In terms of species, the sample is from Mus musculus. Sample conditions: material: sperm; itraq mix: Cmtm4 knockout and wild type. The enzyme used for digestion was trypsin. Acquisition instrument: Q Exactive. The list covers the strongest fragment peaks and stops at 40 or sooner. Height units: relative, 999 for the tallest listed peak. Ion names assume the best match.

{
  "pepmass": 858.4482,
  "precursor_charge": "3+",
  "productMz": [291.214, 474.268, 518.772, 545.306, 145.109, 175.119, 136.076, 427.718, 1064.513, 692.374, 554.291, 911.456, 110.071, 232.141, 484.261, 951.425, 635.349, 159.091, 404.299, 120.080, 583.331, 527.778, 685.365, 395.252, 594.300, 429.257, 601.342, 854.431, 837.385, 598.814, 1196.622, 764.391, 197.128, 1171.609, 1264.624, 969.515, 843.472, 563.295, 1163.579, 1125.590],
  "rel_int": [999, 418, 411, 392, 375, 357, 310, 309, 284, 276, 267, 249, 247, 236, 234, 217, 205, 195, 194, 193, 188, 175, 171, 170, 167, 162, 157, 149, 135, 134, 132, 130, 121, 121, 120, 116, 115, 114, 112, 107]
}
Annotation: 110.071 = immonium H, 120.080 = immonium F, 145.109 = intact tag, 175.119 = y1, 395.252 = b2, 427.718 = b6^2, 484.261 = b7^2, 518.772 = b8-H2O^2, 527.778 = b8^2, 554.291 = b9-H2O^2, 563.295 = b9^2, 594.300 = y5, 598.814 = b10^2, 837.385 = y7, 854.431 = b6, 951.425 = y8, 1064.513 = y9, 1125.590 = b9, 1163.579 = y10, 1196.622 = b10, 1264.624 = y11
Candidate: [iTRAQ4plex]-LHPM[Oxidation]SQLSAAITVLNNESNFAR, probability 99%
Mods: an iTRAQ 4-plex tag on the N-terminus and oxidation on M4
Formula: C108[13C]3H181N32[15N]O35S
Monoisotopic mass: 2572.3190 Da
Backbone bonds with an ion: 13 of 21
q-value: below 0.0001
From protein: Citrate synthase (Csl, Q80X68)
Protein positions: 162-183
Neutral mass: 2572.323 Da